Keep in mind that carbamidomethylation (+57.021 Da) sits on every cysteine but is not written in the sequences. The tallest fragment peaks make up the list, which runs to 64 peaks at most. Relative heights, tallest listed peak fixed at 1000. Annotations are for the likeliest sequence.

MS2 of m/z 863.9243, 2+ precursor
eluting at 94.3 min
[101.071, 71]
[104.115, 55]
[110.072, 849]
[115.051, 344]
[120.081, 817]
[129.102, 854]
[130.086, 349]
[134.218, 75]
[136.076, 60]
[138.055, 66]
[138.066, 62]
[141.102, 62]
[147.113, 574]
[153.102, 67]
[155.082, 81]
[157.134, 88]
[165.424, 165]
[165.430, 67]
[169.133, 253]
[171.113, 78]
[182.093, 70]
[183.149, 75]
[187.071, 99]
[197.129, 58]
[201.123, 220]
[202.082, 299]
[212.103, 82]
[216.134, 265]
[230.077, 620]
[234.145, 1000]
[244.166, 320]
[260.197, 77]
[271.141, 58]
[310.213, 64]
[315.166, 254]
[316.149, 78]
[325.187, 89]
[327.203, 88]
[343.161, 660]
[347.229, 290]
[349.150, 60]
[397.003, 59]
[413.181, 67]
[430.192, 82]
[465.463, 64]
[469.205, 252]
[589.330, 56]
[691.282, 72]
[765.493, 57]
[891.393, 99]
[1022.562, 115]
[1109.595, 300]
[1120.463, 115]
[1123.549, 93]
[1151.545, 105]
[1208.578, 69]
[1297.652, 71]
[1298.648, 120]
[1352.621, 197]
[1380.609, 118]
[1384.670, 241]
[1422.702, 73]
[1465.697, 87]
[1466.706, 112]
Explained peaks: y1 +K 147.11; y2 +S 234.15; y3 +I 347.23; y9 1022.56; y10 +S 1109.60; y12 +GM 1297.65; b1 +(carb)-A 115.05; b2 +D 230.08; b3 +L 343.16; b4 +S 430.19; b11 1120.46; b13 +LF 1380.61; y1-H2O 129.10; y1-NH3 130.09; y2-H2O 216.13; b5-H2O 469.21; a2 202.08; a3 315.17; a13 1352.62; int(LS) 201.12; int(DLS) 316.15; imm(F) 120.08
Top hit: (carb)-ADLSGMSGSRDLFISK
Certainty: strong, 90%
Modifications: carbamylation on the N-terminus | Error: -0.9 ppm | Intensity explained: 63% | Backbone bonds with an ion: 10 of 15 | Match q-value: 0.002 | Observed mass: 1725.834 Da | Order taken from the database: G5-M6, G8-D11, L12-F13

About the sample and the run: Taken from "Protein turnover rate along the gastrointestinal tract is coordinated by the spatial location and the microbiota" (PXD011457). Taxonomy: Mus musculus. The digesting enzyme was trypsin. Fragmentation used: HCD.